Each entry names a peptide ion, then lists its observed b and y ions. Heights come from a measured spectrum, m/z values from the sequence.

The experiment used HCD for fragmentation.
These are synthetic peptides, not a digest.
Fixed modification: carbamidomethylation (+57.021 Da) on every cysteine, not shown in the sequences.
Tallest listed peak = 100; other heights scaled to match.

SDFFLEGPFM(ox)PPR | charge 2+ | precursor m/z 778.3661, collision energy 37
    175.119/17 (y1)
    203.066/27 (b2)
    272.172/5 (y2)
    350.135/100 (b3)
    369.224/56 (y3)
    380.694/3 (y6^2)
    409.205/3 (y7^2)
    497.203/14 (b4)
    516.260/8 (y4)
    610.287/3 (b5)
    663.328/5 (y5)
    760.381/22 (y6)
    817.403/68 (y7)
    946.445/37 (y8)
    1059.529/15 (y9)
    1206.598/5 (y10)

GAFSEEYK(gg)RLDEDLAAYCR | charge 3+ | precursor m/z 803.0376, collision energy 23
    175.119/8 (y1)
    276.134/22 (b3)
    363.166/12 (b4)
    498.213/42 (y3)
    569.250/63 (y4)
    621.251/15 (b6)
    640.287/100 (y5)
    648.323/19 (b10^2)
    691.330/48 (y11^2)
    705.836/36 (b11^2)
    753.371/42 (y6)
    770.357/29 (b12^2)
    812.399/35 (y12^2)
    827.871/35 (b13^2)
    868.398/25 (y7)
    884.413/82 (b14^2)
    893.931/52 (y13^2)
    919.931/74 (b15^2)
    955.450/35 (b16^2)
    958.452/69 (y14^2)
    997.441/30 (y8)
    1022.973/55 (y15^2)
    1026.453/17 (b8)
    1112.468/32 (y9)
    1140.024/21 (y17^2)

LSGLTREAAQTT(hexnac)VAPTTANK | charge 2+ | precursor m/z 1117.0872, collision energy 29
    147.113/2 (y1)
    261.156/20 (y2)
    332.193/13 (y3)
    433.241/13 (y4)
    628.378/3 (b6)
    631.341/100 (y6)
    702.378/57 (y7)
    757.420/2 (b7)
    801.446/9 (y8)
    828.457/3 (b8)
    899.495/3 (b9)
    1027.553/11 (b10)
    1128.601/2 (b11)
    1531.796/8 (b13)
    1602.833/33 (b14)
    1800.934/2 (b16)

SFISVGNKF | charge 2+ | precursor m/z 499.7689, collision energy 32
    166.086/11 (y1)
    235.108/100 (b2)
    294.181/25 (y2)
    348.192/11 (b3)
    382.719/2 (y7^2)
    408.224/9 (y3)
    435.224/5 (b4)
    465.246/40 (y4)
    564.314/29 (y5)
    651.346/89 (y6)
    764.430/48 (y7)

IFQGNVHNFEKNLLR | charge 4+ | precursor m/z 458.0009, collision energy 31
    175.119/47 (y1)
    261.160/31 (b2)
    288.203/65 (y2)
    401.287/41 (y3)
    515.330/86 (y4)
    517.293/10 (y8^2)
    523.615/7 (y13^3)
    572.637/17 (y14^3)
    692.378/36 (y11^2)
    720.889/100 (y12^2)
    784.918/17 (y13^2)
    1033.579/17 (y8)

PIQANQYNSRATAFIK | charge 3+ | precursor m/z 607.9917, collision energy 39
    147.113/100 (y1)
    211.144/57 (b2)
    260.197/48 (y2)
    339.203/40 (b3)
    407.265/15 (y3)
    410.240/7 (b4)
    478.302/8 (y4)
    504.285/3 (y9^2)
    579.350/7 (y5)
    586.794/3 (b10^2)
    622.313/5 (b11^2)
    649.846/6 (y11^2)
    650.387/6 (y6)
    652.341/4 (b6)
    672.836/4 (b12^2)
    706.868/7 (y12^2)
    708.355/7 (b13^2)
    742.386/24 (y13^2)
    806.416/16 (y14^2)
    893.520/8 (y8)
    929.448/3 (b8)
    1007.563/20 (y9)
    1016.480/3 (b9)
    1170.627/28 (y10)
    1298.685/11 (y11)
    1412.728/13 (y12)
    1483.765/11 (y13)

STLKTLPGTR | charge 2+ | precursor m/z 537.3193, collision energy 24
    175.119/6 (y1)
    189.087/9 (b2)
    302.171/4 (b3)
    333.188/2 (y3)
    386.737/31 (y7^2)
    430.241/41 (y4)
    430.266/6 (b4)
    443.279/40 (y8^2)
    493.803/7 (y9^2)
    531.314/14 (b5)
    543.325/28 (y5)
    644.373/100 (y6)
    772.468/30 (y7)
    885.552/8 (y8)
    899.520/3 (b9)

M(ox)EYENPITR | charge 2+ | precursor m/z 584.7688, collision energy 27
    175.119/10 (y1)
    243.655/2 (y4^2)
    276.167/16 (y2)
    277.085/53 (b2)
    300.677/2 (y5^2)
    389.251/4 (y3)
    440.149/39 (b3)
    446.730/5 (y7^2)
    486.303/70 (y4)
    569.191/11 (b4)
    600.346/53 (y5)
    683.234/9 (b5)
    729.389/64 (y6)
    892.452/100 (y7)
    1021.495/15 (y8)

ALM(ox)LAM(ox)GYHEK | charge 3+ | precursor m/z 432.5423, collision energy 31
    147.113/27 (y1)
    185.128/85 (b2)
    207.111/8 (y3^2)
    276.155/26 (y2)
    288.642/3 (y4^2)
    317.153/7 (y5^2)
    332.164/62 (b3)
    390.671/31 (y6^2)
    413.214/54 (y3)
    426.189/53 (y7^2)
    445.248/10 (b4)
    482.731/48 (y8^2)
    556.249/57 (y9^2)
    576.278/10 (y4)
    612.791/9 (y10^2)
    633.299/92 (y5)
    780.334/69 (y6)
    851.372/100 (y7)
    964.456/22 (y8)

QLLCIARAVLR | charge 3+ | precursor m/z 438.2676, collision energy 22
    175.119/2 (y1)
    242.150/5 (b2)
    288.203/2 (y2)
    307.708/5 (y5^2)
    343.227/24 (y6^2)
    355.234/4 (b3)
    387.271/1 (y3)
    399.769/47 (y7^2)
    458.309/3 (y4)
    479.784/100 (y8^2)
    536.326/84 (y9^2)
    592.868/11 (y10^2)

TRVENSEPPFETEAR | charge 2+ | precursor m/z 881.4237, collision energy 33
    175.119/22 (y1)
    246.156/44 (y2)
    476.246/22 (y4)
    486.267/22 (b4)
    816.385/78 (b7)
    946.463/100 (y8)
    1276.580/22 (y11)
    1286.601/22 (b11)
    1504.691/11 (y13)
    1516.691/33 (b13)